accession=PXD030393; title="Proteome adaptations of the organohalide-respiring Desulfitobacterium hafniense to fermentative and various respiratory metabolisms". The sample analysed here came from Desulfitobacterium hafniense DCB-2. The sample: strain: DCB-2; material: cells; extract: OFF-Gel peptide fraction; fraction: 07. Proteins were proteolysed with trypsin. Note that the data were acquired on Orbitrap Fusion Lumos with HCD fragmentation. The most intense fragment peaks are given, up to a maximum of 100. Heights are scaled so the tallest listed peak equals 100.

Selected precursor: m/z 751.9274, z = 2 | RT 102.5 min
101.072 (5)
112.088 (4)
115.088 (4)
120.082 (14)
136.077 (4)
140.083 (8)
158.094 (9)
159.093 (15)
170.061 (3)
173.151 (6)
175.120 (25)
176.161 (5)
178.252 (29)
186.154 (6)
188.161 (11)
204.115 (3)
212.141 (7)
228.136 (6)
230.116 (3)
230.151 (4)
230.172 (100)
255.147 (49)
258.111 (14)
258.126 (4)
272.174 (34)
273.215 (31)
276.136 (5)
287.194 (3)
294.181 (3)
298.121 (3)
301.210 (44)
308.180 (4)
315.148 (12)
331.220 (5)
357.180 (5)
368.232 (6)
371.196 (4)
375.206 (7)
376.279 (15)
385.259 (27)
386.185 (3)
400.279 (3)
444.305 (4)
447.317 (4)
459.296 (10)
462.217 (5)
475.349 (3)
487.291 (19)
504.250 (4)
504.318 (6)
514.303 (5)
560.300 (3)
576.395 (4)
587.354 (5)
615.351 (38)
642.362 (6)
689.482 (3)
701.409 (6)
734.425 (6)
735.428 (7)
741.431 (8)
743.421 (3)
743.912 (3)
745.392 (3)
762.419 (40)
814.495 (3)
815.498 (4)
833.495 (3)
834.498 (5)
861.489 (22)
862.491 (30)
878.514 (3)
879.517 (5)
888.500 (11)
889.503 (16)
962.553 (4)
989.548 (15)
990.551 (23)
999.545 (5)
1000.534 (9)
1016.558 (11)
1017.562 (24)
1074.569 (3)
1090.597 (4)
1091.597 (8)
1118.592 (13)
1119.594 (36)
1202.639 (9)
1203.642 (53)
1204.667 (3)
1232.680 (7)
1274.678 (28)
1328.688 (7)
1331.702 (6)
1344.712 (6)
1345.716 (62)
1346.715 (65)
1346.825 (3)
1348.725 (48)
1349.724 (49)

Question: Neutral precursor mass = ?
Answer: 1501.840 Da, i.e. (m/z − 1.00728) × 2.

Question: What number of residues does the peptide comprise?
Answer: Peptide length = 10 residues.

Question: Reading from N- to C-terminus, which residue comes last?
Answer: Arginine, written R.

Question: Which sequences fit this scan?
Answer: (tmt)-AWQFVQELPR [high]

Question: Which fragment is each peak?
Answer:
175.120  y1
272.174  y2
385.259  y3
514.303  y4
642.362  y5
741.431  y6
888.500  y7
1016.558  y8
1202.639  y9
301.210  b1
487.291  b2
615.351  b3
762.419  b4
861.489  b5
989.548  b6
1118.592  b7
158.094  y1-NH3
255.147  y2-NH3
368.232  y3-NH3
745.392  b4-NH3
273.215  a1
459.296  a2
587.354  a3
734.425  a4
833.495  a5
1090.597  a7
357.180  internal VQE
371.196  internal QEL
375.206  internal QFV
462.217  internal WQF
504.250  internal FVQE
101.072  imm Q
112.088  imm R-NH3
120.082  imm F
159.093  imm W
230.172  intact tag

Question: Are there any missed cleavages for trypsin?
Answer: No.

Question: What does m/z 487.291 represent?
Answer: m/z 487.291 is identified as b2, representing the first 2 residues (AW), charge 1+.

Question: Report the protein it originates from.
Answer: Phosphoglycerate mutase (Dhaf_2989, B8FYT9), residues 130 to 139.

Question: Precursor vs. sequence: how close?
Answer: Using the theoretical m/z of 751.9195, one obtains an error of +10.5 ppm.